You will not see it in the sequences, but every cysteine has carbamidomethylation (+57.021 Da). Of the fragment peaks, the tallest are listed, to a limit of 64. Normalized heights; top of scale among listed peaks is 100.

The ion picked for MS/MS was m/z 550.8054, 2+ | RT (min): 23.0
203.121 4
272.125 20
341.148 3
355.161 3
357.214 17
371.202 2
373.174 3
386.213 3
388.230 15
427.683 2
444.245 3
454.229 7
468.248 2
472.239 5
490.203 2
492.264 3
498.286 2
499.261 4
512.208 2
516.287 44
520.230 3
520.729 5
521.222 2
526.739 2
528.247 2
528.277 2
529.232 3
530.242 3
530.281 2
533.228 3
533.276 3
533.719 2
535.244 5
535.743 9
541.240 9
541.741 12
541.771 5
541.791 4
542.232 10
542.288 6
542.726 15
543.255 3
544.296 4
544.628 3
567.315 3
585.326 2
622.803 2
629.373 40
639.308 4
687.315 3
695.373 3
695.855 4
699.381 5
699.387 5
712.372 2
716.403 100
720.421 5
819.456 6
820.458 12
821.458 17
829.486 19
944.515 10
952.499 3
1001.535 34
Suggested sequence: VGDLSIQGGVR
Probability: 99%
Modified residues: none
Formula: C46H81N15O16
Theoretical neutral mass: 1099.5986 Da
Precursor mass error: -2.1 ppm
Neutral mass: 1099.596 Da
Peaks accounted for: 272.125 (b3); 371.202 (y4-17); 373.174 (internal GDLS); 388.230 (y4); 444.245 (a5); 454.229 (b5-18); 472.239 (b5); 492.264 (y10-18^2+); 499.261 (y5-17); 516.287 (y5); 542.288 (precursor-17^2+); 567.315 (b6-18); 585.326 (b6); 629.373 (y6); 695.373 (b7-18); 699.381 (y7-17); 716.403 (y7); 829.486 (y8); 944.515 (y9); 1001.535 (y10)

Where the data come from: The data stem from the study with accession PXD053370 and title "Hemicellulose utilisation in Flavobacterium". Source organism: Flavobacterium sp. F52. Experimental condition: strain: DSM2064 (UW101); material: whole cells; medium: minimal A medium with xyloglucan. Cleaved with trypsin. Run on Orbitrap Fusion.